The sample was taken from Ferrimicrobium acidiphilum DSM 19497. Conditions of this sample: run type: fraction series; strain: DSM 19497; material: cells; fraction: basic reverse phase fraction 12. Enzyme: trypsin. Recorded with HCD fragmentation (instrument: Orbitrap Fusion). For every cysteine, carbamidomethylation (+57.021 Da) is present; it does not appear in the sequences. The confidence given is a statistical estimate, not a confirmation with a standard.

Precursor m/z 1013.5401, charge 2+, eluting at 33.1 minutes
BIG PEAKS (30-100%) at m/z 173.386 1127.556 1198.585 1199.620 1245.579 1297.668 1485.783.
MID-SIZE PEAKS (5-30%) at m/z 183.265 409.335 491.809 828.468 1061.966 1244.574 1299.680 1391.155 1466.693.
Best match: IVSNTTIVAGQ(deam)SSYLSSVAK (prob. 50%)
Measured neutral mass: 2025.066 Da
Labelled peaks: b8 828.47 | y11 1127.56 | y12 1198.59 | y13 1297.67